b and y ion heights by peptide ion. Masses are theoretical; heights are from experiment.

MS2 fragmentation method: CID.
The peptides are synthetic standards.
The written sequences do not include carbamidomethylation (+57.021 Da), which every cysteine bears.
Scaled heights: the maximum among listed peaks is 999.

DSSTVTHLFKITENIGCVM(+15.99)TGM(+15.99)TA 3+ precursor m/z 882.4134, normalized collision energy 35
290.0983 5 b(3)
338.1380 26 y(3)
391.1460 23 b(4)
395.1595 21 y(4)
421.2061 11 b(8)(2+)
490.2144 23 b(5)
496.2072 73 y(5)
558.7878 33 b(10)(2+)
591.2620 27 b(6)
615.3299 147 b(11)(2+)
643.2426 194 y(6)
665.8537 88 b(12)(2+)
728.3210 52 b(7)
730.3750 220 b(13)(2+)
742.3110 151 y(7)
787.3965 239 b(14)(2+)
829.3834 317 y(15)(2+)
841.4050 140 b(8)
843.9385 999 b(15)(2+)
872.4492 104 b(16)(2+)
902.3416 48 y(8)
952.4645 257 b(17)(2+)
959.3631 322 y(9)
959.4596 322 y(17)(2+)
988.4734 280 b(9)
1001.9988 525 b(18)(2+)
1072.4471 255 y(10)
1075.5165 519 b(19)(2+)
1078.5128 88 y(19)(2+)
1116.5684 97 b(10)
1126.0403 252 b(20)(2+)
1128.0471 141 y(20)(2+)
1154.5510 206 b(21)(2+)
1178.5709 104 y(21)(2+)
1186.4901 53 y(11)
1228.0687 398 b(22)(2+)
1229.6525 79 b(11)
1265.6029 17 y(23)(2+)
1278.5925 1 b(23)(2+)
1315.5327 32 y(12)
1416.5803 36 y(13)
1459.7427 7 b(13)
1529.6644 10 y(14)
1573.7856 4 b(14)
1743.8912 2 b(16)

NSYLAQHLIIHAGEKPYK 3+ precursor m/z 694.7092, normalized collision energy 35
202.0822 11 b(2)
204.1181 18 y(3)(2+)
268.1656 15 y(4)(2+)
310.1761 49 y(2)
332.6869 11 y(5)(2+)
365.1456 256 b(3)
407.2289 107 y(3)
464.2378 24 b(8)(2+)
465.2456 125 y(8)(2+)
478.2296 81 b(4)
520.7798 77 b(9)(2+)
535.3239 143 y(4)
549.2667 107 b(5)
577.3218 82 b(10)(2+)
578.3297 102 y(10)(2+)
634.8717 127 y(11)(2+)
645.8513 277 b(11)(2+)
664.3665 210 y(5)
677.3253 999 b(6)
681.3699 299 b(12)(2+)
703.4012 100 y(12)(2+)
709.8806 9 b(13)(2+)
721.3879 159 y(6)
774.4019 265 b(14)(2+)
792.4250 239 y(7)
802.9490 709 y(14)(2+)
814.3842 71 b(7)
838.4493 44 b(15)(2+)
859.4910 721 y(15)(2+)
886.9758 41 b(16)(2+)
927.4683 106 b(8)
929.4839 143 y(8)
941.0227 580 y(16)(2+)
968.5074 161 b(17)(2+)
1040.5524 90 b(9)
1042.5680 75 y(9)
1153.6365 80 b(10)
1155.6521 24 y(10)
1361.7324 7 b(12)

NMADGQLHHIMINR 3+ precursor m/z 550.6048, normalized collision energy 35
175.1190 1 y(1)
246.0907 59 b(2)
289.1619 2 y(2)
317.1278 27 b(3)
323.6889 1 y(5)(2+)
392.2184 10 y(6)(2+)
402.2459 5 y(3)
432.1548 14 b(4)
434.1925 1 b(8)(2+)
460.7478 19 y(7)(2+)
489.1762 3 b(5)
502.7220 10 b(9)(2+)
517.2899 19 y(8)(2+)
533.2864 36 y(4)
559.2640 3 b(10)(2+)
581.3191 4 y(9)(2+)
609.8298 157 y(10)(2+)
617.2348 3 b(6)
646.3705 9 y(5)
667.3433 278 y(11)(2+)
702.8619 999 y(12)(2+)
730.3188 3 b(7)
738.3477 1 b(13)(2+)
768.3821 20 y(13)(2+)
783.4294 5 y(6)
867.3777 4 b(8)
920.4883 3 y(7)
1004.4366 2 b(9)
1033.5724 1 y(8)
1117.5208 1 b(10)

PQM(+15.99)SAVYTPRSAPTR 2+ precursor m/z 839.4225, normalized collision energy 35
276.1666 133 y(2)
373.1540 311 b(3)
373.2194 311 y(3)
443.2487 23 y(8)(2+)
444.2565 202 y(4)
460.1860 98 b(4)
531.2231 477 b(5)
531.2885 477 y(5)
574.2819 74 b(10)(2+)
574.3146 74 y(10)(2+)
609.8331 164 y(11)(2+)
630.2916 189 b(6)
653.3165 398 b(12)(2+)
653.3491 398 y(12)(2+)
687.3896 206 y(6)
726.8668 294 y(13)(2+)
752.3666 290 b(14)(2+)
784.4424 999 y(7)
793.3549 867 b(7)
885.4901 236 y(8)
894.4026 93 b(8)
991.4553 111 b(9)
1048.5535 277 y(9)
1147.5564 404 b(10)
1147.6218 404 y(10)
1218.6589 51 y(11)
1234.5885 111 b(11)
1305.6256 342 b(12)
1305.6909 342 y(12)
1402.6783 21 b(13)
1452.7263 10 y(13)
1503.7261 234 b(14)
1580.7849 12 y(14)

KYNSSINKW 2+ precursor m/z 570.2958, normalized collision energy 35
205.0972 237 y(1)
247.1239 79 b(4)(2+)
292.1656 138 b(2)
324.1792 11 y(5)(2+)
333.1921 174 y(2)
347.1819 4 b(6)(2+)
404.2034 17 b(7)(2+)
406.2085 58 b(3)
447.2350 153 y(3)
468.2509 163 b(8)(2+)
493.2405 67 b(4)
506.2484 29 y(8)(2+)
560.3191 22 y(4)
580.2725 70 b(5)
647.3511 119 y(5)
693.3566 433 b(6)
734.3832 156 y(6)
807.3995 570 b(7)
848.4261 342 y(7)
935.4945 999 b(8)
1011.4894 512 y(8)

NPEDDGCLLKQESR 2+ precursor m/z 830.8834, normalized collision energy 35
262.1510 207 y(2)
341.1456 54 b(3)
391.1936 123 y(3)
437.2613 3 y(7)(2+)
456.1725 130 b(4)
517.2766 18 y(8)(2+)
519.2521 399 y(4)
545.7873 222 y(9)(2+)
571.1995 280 b(5)
603.3008 330 y(10)(2+)
628.2209 49 b(6)
635.7902 117 b(11)(2+)
647.3471 497 y(5)
660.8143 297 y(11)(2+)
700.3115 88 b(12)(2+)
725.3356 368 y(12)(2+)
743.8276 50 b(13)(2+)
760.4312 304 y(6)
773.8619 999 y(13)(2+)
788.2516 201 b(7)
873.5153 191 y(7)
901.3356 85 b(8)
1014.4197 138 b(9)
1033.5459 96 y(8)
1090.5674 854 y(9)
1142.5146 60 b(10)
1205.5942 334 y(10)
1270.5732 256 b(11)
1320.6212 271 y(11)
1399.6158 222 b(12)
1449.6638 47 y(12)
1486.6478 50 b(13)
1546.7166 2 y(13)

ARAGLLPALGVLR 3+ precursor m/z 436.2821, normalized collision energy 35
175.1190 16 y(1)
194.1394 1 y(3)(2+)
228.1455 5 b(2)
235.1477 1 b(5)(2+)
279.1921 112 y(5)(2+)
288.2030 53 y(2)
291.6897 114 b(6)(2+)
299.1826 1 b(3)
314.7107 1 y(6)(2+)
340.2161 147 b(7)(2+)
356.2041 12 b(4)
363.2371 966 y(7)(2+)
375.7347 352 b(8)(2+)
387.2714 107 y(3)
419.7791 18 y(8)(2+)
444.2929 999 y(4)
460.7874 221 b(10)(2+)
469.2881 54 b(5)
476.3211 1 y(9)(2+)
510.3217 118 b(11)(2+)
557.3770 157 y(5)
566.8637 57 b(12)(2+)
582.3722 576 b(6)
618.4009 1 y(12)(2+)
628.4141 57 y(6)
679.4250 10 b(7)
725.4669 133 y(7)
750.4621 277 b(8)
838.5509 1 y(8)
863.5461 1 b(9)
920.5676 3 b(10)
1019.6360 1 b(11)

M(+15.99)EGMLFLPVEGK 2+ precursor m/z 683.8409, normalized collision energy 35
204.1343 24 y(2)
277.0853 132 b(2)
333.1768 43 y(3)
334.1067 207 b(3)
395.2289 1 y(7)(2+)
432.2453 18 y(4)
451.7709 1 y(8)(2+)
465.1472 222 b(4)
517.2912 3 y(9)(2+)
529.2980 999 y(5)
545.8019 7 y(10)(2+)
578.2313 301 b(5)
610.3232 9 y(11)(2+)
642.3821 512 y(6)
725.2997 247 b(6)
789.4505 770 y(7)
838.3838 490 b(7)
902.5346 586 y(8)
935.4365 9 b(8)
1033.5751 106 y(9)
1034.5049 117 b(9)
1090.5966 271 y(10)
1163.5475 105 b(10)
1219.6392 21 y(11)
1220.5690 15 b(11)

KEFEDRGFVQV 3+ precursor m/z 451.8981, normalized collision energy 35
203.1103 1 b(3)(2+)
246.1448 406 y(2)
258.1448 14 b(2)
267.6316 18 b(4)(2+)
325.1450 8 b(5)(2+)
345.2133 135 y(3)
353.2057 55 y(6)(2+)
403.1956 477 b(6)(2+)
405.2133 65 b(3)
410.7192 42 y(7)(2+)
492.2816 14 y(4)
505.2405 999 b(8)(2+)
534.2559 37 b(4)
548.7747 6 y(9)(2+)
549.3031 22 y(5)
613.2960 27 y(10)(2+)
649.2828 14 b(5)
705.4042 11 y(6)
805.3839 15 b(6)
820.4312 2 y(7)
862.4053 4 b(7)
1009.4738 8 b(8)
1108.5422 14 b(9)

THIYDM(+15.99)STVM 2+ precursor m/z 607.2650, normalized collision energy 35
239.1139 29 b(2)
249.1267 215 y(2)
350.1744 68 y(3)
352.1979 56 b(3)
389.1654 35 b(6)(2+)
432.6815 18 b(7)(2+)
437.2065 79 y(4)
483.2053 179 b(8)(2+)
515.2612 458 b(4)
532.7395 999 b(9)(2+)
556.7412 74 y(9)(2+)
584.2418 52 y(5)
630.2882 54 b(5)
699.2688 76 y(6)
777.3236 105 b(6)
862.3321 30 y(7)
864.3557 72 b(7)
965.4033 451 b(8)
975.4162 19 y(8)
1064.4717 643 b(9)
1112.4751 11 y(9)

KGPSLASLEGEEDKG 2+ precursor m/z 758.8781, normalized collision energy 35
283.1765 10 b(3)
319.1612 239 y(3)
370.2085 73 b(4)
382.1589 30 y(7)(2+)
442.2478 20 b(9)(2+)
448.2038 161 y(4)
482.2169 29 y(9)(2+)
483.2926 148 b(5)
535.2798 71 b(11)(2+)
554.3297 296 b(6)
574.2775 60 y(11)(2+)
577.2464 64 y(5)
634.2679 714 y(6)
641.3617 149 b(7)
657.3146 63 b(13)(2+)
666.3199 714 y(13)(2+)
694.8306 243 y(14)(2+)
721.3621 324 b(14)(2+)
763.3104 44 y(7)
876.3945 187 y(8)
883.4883 904 b(9)
940.5098 141 b(10)
963.4266 599 y(9)
1034.4636 604 y(10)
1069.5524 662 b(11)
1147.5477 173 y(11)
1198.5950 823 b(12)
1234.5797 86 y(12)
1313.6219 999 b(13)
1331.6326 117 y(13)
1388.6539 426 y(14)

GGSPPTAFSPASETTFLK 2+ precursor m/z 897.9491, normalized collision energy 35
260.1969 7 y(2)
299.1350 8 b(4)
396.1878 6 b(5)
407.2653 26 y(3)
497.2354 68 b(6)
497.2662 68 y(9)(2+)
508.3130 27 y(4)
568.2725 292 b(7)
609.3607 62 y(5)
614.3164 4 y(11)(2+)
649.8350 3 y(12)(2+)
700.3588 18 y(13)(2+)
715.3409 404 b(8)
738.4033 39 y(6)
748.8852 37 y(14)(2+)
802.3730 323 b(9)
825.4352 67 y(7)
840.9276 334 y(16)(2+)
869.4384 5 y(17)(2+)
899.4258 1 b(10)
970.4629 35 b(11)
993.5251 748 y(9)
1057.4949 17 b(12)
1080.5571 999 y(10)
1186.5375 29 b(13)
1227.6256 907 y(11)
1287.5852 15 b(14)
1298.6627 250 y(12)
1388.6328 20 b(15)
1399.7103 80 y(13)
1496.7632 203 y(14)
1535.7013 31 b(16)
1593.8159 9 y(15)
1648.7853 33 b(17)
1680.8479 1 y(16)

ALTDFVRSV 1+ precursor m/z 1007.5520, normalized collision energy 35
286.1761 2 b(3)
361.2194 22 y(3)
401.2031 22 b(4)
460.2878 26 y(4)
548.2715 60 b(5)
607.3562 999 y(5)
647.3399 47 b(6)
722.3832 59 y(6)
803.4410 330 b(7)
823.4308 24 y(7)
890.4730 106 b(8)
936.5149 12 y(8)

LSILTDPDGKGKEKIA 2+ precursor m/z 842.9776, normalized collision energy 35
314.2074 57 b(3)
331.2340 38 y(3)
427.2915 64 b(4)
460.2766 26 y(4)
473.2718 4 y(9)(2+)
520.7848 2 b(10)(2+)
521.7982 55 y(10)(2+)
528.3392 35 b(5)
549.2955 4 b(11)(2+)
579.3117 15 y(11)(2+)
588.3715 21 y(5)
613.3430 26 b(12)(2+)
629.8355 59 y(12)(2+)
643.3661 268 b(6)
645.3930 89 y(6)
677.8643 62 b(13)(2+)
686.3776 126 y(13)(2+)
740.4189 25 b(7)
741.9117 484 b(14)(2+)
742.9196 138 y(14)(2+)
773.4880 25 y(7)
786.4356 80 y(15)(2+)
798.4538 749 b(15)(2+)
830.5094 262 y(8)
855.4458 55 b(8)
912.4673 19 b(9)
945.5364 24 y(9)
1040.5623 48 b(10)
1042.5891 999 y(10)
1097.5837 21 b(11)
1157.6161 141 y(11)
1225.6787 85 b(12)
1258.6637 175 y(12)
1354.7213 63 b(13)
1371.7478 36 y(13)
1482.8163 8 b(14)
1484.8319 7 y(14)
1571.8639 1 y(15)